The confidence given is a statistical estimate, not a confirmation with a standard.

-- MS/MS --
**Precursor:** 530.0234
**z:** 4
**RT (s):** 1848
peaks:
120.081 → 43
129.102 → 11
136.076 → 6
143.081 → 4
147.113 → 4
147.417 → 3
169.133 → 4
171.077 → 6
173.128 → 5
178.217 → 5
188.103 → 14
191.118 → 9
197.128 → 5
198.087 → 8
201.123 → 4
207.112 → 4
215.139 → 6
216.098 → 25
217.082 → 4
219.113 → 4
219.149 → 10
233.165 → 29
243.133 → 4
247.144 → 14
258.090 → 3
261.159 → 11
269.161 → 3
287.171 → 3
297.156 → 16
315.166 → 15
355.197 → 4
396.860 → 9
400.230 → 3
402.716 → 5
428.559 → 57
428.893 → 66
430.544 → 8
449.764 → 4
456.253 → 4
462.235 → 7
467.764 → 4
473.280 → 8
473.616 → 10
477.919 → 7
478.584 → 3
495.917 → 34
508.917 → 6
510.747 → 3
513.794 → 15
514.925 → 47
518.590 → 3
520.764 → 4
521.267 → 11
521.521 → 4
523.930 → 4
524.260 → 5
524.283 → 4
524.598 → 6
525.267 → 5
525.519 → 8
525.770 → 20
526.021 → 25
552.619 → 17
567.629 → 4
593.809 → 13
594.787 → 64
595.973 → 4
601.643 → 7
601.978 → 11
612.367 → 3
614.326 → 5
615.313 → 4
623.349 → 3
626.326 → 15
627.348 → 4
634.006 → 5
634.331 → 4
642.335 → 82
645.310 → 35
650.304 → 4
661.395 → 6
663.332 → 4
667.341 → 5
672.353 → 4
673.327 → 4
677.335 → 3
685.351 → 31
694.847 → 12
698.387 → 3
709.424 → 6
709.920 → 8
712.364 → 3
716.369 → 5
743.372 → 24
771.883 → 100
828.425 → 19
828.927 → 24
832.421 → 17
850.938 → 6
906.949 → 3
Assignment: NTVFIGPVTPAHAGTYRC[Carbamidomethyl]R
Est. probability: 99%
Modified residues: carbamidomethylation on C18
Molecular formula: C93H145N29O26S
Backbone bonds with an ion: 9 of 18
Measured neutral mass: 2116.064 Da
Identified fragments: 510.747 (y8²⁺) | 594.787 (y10²⁺) | 396.860 (y10³⁺) | 645.310 (y11²⁺) | 430.544 (y11³⁺) | 694.847 (y12²⁺) | 743.372 (y13²⁺) | 495.917 (y13³⁺) | 771.883 (y14²⁺) | 514.925 (y14³⁺) | 828.425 (y15²⁺) | 552.619 (y15³⁺) | 601.643 (y16³⁺) | 216.098 (b2) | 315.166 (b3) | 462.235 (b4) | 198.087 (b2-H2O) | 297.156 (b3-H2O) | 614.326 (b6-H2O) | 615.313 (b6-NH3) | 712.364 (b7-NH3) | 188.103 (a2) | 287.171 (a3) | 525.519 (parent-H2O⁴⁺) | 525.770 (parent-NH3⁴⁺) | 169.133 (PV-CO internal) | 173.128 (TV-CO internal) | 197.128 (PV internal) | 201.123 (TV internal) | 219.149 (VF-CO internal) | 233.165 (FI-CO internal) | 247.144 (VF internal) | 261.159 (FI internal) | 355.197 (GPVT internal) | 120.081 (imm(F)) | 136.076 (imm(Y)) | 526.021 (parent-NH3⁴⁺ iso1) | 601.978 (y16³⁺ iso1) | 828.927 (y15²⁺ iso1)

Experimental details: The sample: run type: standard. Fragmentation was carried out by HCD. Sample: chemically synthesised peptides.